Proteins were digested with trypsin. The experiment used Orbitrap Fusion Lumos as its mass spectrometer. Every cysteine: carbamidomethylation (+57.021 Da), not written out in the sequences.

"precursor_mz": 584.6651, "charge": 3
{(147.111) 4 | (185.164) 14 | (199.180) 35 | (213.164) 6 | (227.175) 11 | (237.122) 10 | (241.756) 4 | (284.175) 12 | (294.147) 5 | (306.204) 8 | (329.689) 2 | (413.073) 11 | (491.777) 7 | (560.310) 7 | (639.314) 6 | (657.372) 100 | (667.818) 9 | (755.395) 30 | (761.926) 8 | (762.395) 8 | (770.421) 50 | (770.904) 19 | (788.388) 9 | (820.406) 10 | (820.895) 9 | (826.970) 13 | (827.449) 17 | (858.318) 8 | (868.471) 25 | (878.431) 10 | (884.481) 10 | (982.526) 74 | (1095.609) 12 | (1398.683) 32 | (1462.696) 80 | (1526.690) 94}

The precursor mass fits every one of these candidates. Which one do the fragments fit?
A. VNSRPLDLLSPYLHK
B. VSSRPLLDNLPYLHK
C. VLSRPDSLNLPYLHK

VLSRPDSLNLPYLHK (C). Counting the matched b and y ions gives 6 for A, 8 for B and 11 for C.

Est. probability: 99%
Fragment ions: 147.111 is y1; 185.164 is a2; 213.164 is b2; 284.175 is y2; 491.777 is b9^2+; 560.310 is y4; 657.372 is y5; 755.395 is b7; 770.421 is y13^2+; 826.970 is y14^2+; 982.526 is b9; 1095.609 is b10